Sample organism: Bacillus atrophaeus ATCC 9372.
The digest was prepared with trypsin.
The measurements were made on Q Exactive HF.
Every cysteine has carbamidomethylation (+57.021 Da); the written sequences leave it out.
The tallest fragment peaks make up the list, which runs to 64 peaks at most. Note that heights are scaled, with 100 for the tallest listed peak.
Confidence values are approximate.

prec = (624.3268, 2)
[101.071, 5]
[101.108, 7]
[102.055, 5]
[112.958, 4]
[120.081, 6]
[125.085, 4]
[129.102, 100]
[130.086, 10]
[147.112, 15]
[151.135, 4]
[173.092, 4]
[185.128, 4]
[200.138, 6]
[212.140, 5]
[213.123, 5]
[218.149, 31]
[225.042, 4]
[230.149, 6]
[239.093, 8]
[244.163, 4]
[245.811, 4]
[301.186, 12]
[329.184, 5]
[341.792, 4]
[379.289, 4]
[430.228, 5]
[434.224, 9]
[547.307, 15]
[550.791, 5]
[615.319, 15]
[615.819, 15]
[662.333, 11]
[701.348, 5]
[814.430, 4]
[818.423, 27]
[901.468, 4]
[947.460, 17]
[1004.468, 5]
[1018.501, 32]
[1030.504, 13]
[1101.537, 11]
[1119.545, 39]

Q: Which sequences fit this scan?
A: KTAEGVDLSEAK
Est. probability: 0.99

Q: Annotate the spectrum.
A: 129.102 (y_1-18) | 1119.545 (y_11) | 1018.501 (y_10) | 218.149 (y_2) | 818.423 (y_8) | 947.460 (y_9) | 547.307 (y_5) | 147.112 (y_1) | 615.819 (precursor-17(2+)) | 615.319 (precursor-18(2+)) | 1030.504 (b_10) | 301.186 (b_3) | 1101.537 (b_11) | 662.333 (y_6) | 130.086 (y_1-17) | 434.224 (y_4) | 101.108 (a_1) | 230.149 (b_2) | 200.138 (y_2-18) | 701.348 (b_7) | 212.140 (b_2-18) | 430.228 (b_4) | 329.184 (y_3-18) | 213.123 (b_2-17) | 102.055 (immonium E) | 901.468 (b_9) | 814.430 (b_8) | 173.092 (internal-TA)

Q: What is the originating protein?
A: Electron transfer flavoprotein subunit alpha (BATR1942_12020, A0ABM5LZP2), residues 193 to 204.

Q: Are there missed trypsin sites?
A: Yes: after K1 (1 in all).

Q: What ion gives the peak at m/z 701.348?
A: The signal at m/z 701.348 corresponds to b_7, namely the first 7 residues (KTAEGVD), charge 1+.

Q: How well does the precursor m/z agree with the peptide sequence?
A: theoretical_mz=624.3275; error=-1.2 ppm.